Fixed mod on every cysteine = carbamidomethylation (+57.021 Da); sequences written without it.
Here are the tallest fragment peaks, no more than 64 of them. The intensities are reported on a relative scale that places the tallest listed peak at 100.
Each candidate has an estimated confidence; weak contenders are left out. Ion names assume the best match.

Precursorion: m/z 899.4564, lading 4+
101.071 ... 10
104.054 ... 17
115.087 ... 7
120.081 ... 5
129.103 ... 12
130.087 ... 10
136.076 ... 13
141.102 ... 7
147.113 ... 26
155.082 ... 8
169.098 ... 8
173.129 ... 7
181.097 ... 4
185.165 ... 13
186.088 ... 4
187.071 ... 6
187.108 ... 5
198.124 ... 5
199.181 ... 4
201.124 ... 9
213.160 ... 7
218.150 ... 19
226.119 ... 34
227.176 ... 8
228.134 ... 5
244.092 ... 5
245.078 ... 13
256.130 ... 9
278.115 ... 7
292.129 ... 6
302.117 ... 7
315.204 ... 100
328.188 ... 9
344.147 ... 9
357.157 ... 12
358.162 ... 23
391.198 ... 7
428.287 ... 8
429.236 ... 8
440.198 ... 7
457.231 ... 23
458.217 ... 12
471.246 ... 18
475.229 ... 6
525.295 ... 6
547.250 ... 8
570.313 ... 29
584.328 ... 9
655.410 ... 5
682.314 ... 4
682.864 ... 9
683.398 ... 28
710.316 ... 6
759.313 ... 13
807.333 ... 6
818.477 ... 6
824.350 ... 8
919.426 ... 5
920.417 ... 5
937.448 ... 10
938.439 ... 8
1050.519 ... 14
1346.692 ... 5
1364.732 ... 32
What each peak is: 147.11 [y(1) +K], 218.15 [y(2) +A], 315.20 [y(3) +P], 428.29 [y(4) +I], 655.41 [y(6) +NL], 818.48 [y(7) +Y], 1364.73 [y(12)], 682.86 [y(12)++], 213.16 [b(2) +IV], 328.19 [b(3) +D], 457.23 [b(4) +E], 570.31 [b(5) +I], 683.40 [b(6) +L], 129.10 [y(1)-H2O], 130.09 [y(1)-NH3], 201.12 [y(2)-NH3], 185.17 [a(2)], 429.24 [a(4)], 141.10 [internal PA-CO], 155.08 [internal PG], 169.10 [internal PA], 186.09 [internal GQ], 187.07 [internal GE], 198.12 [internal PQ-CO], 199.18 [internal IL-CO], 226.12 [internal PQ], 227.18 [internal IL], 228.13 [internal NL], 244.09 [internal GEG], 245.08 [internal DE], 256.13 [internal PGT], 278.12 [internal YN], 292.13 [internal YQ], 344.15 [internal VDE], 357.16 [internal MPQ], 358.16 [internal DEI], 391.20 [internal YNL], 471.25 [internal DEIL], 547.25 [internal PGTYQ], 710.32 [internal PGTYQY], 101.07 [Q immonium], 104.05 [M immonium], 136.08 [Y immonium]
Call: IVDEILLGEGMPQMTSMTVGQPGTYQYNLIPAK
Probability: 90%
Precursor mass error: +4.0 ppm; Intensity explained: 80%; Bond coverage: 12 of 32; Order taken from the database: I1-V2, L7-Q21, P22-Q26, N28-L29

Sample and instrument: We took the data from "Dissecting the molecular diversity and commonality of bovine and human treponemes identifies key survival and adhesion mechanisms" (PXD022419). The sample: material: cell pellet. Peptides were generated by digestion with trypsin. The data come from Q Exactive.